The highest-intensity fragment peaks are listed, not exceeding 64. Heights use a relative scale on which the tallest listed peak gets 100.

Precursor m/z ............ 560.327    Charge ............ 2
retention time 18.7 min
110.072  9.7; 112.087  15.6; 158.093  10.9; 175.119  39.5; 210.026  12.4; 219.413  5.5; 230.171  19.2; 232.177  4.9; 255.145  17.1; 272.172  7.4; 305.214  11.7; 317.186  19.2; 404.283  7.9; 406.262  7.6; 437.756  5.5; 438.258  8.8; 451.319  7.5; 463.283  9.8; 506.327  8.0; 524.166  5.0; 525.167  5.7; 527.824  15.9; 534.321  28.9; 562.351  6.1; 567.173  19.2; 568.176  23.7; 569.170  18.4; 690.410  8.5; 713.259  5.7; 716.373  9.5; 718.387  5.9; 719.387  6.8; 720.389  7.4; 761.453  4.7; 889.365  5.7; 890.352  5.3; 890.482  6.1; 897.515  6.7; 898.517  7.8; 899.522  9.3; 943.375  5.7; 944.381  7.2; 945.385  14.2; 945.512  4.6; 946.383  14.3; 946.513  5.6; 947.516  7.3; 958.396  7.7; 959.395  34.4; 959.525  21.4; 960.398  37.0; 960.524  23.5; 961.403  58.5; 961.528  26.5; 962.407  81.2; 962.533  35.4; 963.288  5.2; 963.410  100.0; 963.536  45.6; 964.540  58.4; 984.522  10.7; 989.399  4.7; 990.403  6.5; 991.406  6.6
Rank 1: (+304.21)-VSAQASPR (90%)
Monoisotopic mass: 1118.6369 Da; Intensity explained: 13%; Bond coverage: 6 of 7
Ions assigned: 112.087 (imm(R-NH3)); 158.093 (y1-NH3); 175.119 (y1); 255.145 (y2-NH3); 272.172 (y2); 305.214 (intact tag); 404.283 (b1); 562.351 (b3); 690.410 (b4); 716.373 (y7); 761.453 (b5)

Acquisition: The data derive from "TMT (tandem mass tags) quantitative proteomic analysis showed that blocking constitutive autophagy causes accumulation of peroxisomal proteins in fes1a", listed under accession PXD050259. The sample analysed here came from Arabidopsis thaliana. The peptides come from proteins digested with trypsin. MS instrument: Q Exactive HF | fragmentation: HCD.